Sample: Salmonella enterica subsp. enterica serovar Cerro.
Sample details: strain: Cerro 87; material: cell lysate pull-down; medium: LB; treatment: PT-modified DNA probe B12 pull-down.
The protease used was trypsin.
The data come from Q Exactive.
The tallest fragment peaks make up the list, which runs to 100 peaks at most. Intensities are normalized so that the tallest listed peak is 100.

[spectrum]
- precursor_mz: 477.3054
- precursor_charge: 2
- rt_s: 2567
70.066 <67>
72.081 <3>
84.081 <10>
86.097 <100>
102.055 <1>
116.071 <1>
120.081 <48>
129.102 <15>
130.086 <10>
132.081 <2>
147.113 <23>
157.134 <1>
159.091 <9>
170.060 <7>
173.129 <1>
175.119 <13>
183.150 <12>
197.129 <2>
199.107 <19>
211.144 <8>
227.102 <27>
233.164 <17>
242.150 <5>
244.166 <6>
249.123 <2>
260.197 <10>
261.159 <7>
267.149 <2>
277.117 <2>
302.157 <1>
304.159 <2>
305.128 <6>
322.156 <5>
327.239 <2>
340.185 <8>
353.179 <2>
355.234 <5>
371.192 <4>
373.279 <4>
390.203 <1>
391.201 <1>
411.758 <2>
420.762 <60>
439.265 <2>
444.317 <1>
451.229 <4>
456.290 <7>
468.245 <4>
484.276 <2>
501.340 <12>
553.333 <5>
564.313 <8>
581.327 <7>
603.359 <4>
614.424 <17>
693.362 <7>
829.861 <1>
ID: LPELGALLK (prob. 99%)
Mods: none; Error: +0.6 ppm; Explained intensity: 71%; Backbone bonds with an ion: 8 of 8; Protein: Regulator of RpoS (rssB, A0A2T9QFI6); Neutral mass: 952.596 Da; Order not fixed by the main ion series: none
Peak assignments: 147.11 [y1], 260.20 [y2], 373.28 [y3], 444.32 [y4], 501.34 [y5], 614.42 [y6], 420.76 [y8^2+], 211.14 [b2], 340.19 [b3], 581.33 [b6], 129.10 [y1-H2O], 130.09 [y1-NH3], 411.76 [y8-H2O^2+], 183.15 [a2], 553.33 [a6], 199.11 [int. PE-CO], 227.10 [int. PE], 242.15 [int. LGA], 355.23 [int. LGAL], 371.19 [int. ELGA], 468.25 [int. PELGA], 70.07 [Imm-P], 84.08 [Imm-K-NH3], 86.10 [Imm-L/I], 102.06 [Imm-E]